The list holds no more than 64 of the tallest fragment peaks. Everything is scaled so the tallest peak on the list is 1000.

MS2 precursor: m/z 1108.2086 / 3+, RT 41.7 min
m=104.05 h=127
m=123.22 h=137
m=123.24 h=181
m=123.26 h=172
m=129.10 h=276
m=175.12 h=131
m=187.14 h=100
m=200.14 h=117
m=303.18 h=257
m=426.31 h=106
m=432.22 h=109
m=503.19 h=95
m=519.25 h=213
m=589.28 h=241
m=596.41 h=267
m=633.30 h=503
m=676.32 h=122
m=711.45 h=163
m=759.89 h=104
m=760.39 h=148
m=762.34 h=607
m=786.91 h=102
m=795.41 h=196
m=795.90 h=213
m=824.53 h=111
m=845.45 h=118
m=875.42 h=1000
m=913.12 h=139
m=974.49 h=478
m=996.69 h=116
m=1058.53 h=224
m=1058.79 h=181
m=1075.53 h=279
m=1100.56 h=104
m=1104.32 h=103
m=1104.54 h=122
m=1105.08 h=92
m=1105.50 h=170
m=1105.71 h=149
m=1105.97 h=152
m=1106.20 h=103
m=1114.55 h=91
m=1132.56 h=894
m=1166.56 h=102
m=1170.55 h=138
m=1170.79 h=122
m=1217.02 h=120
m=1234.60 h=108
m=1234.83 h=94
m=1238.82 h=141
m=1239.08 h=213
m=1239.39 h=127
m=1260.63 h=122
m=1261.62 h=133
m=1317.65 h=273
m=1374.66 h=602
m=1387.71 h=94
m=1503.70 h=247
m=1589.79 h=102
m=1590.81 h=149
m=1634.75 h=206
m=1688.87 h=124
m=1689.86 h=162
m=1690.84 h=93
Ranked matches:
1. AKILGIDLGTTNSCMAVMEGGQGTVLENSEGAR, probability 99%
Mods: none
Calculated mass: 3321.6003 Da
Matched intensity: 62%
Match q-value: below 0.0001
Protein match: Chaperone protein DnaK (dnaK, B2UKV6)
Protein positions: 2-34
Fragment annotation:
875.42 → y(8)
1132.56 → y(11)
762.34 → y(7)
1374.66 → y(14)
633.30 → y(6)
974.49 → y(9)
1075.53 → y(10)
1317.65 → y(13)
596.41 → b(6)
303.18 → y(3)
1503.70 → y(15)
795.90 → b(16)²⁺+i
519.25 → y(5)
1634.75 → y(16)
795.41 → b(16)²⁺
711.45 → b(7)
760.39 → b(15)²⁺+i
1261.62 → y(12)+i
175.12 → y(1)
104.05 → imm M
1688.87 → b(17)
1260.63 → y(12)
200.14 → b(2)
824.53 → b(8)
432.22 → y(4)
426.31 → b(4)
759.89 → b(15)²⁺
1166.56 → b(24)-NH3²⁺
1114.55 → y(11)-H2O

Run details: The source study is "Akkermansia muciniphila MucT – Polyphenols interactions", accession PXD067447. The sample was sourced from Akkermansia muciniphila ATCC BAA-835. Digestion: trypsin. Spectra from Orbitrap Exploris 480, fragmentation method HCD.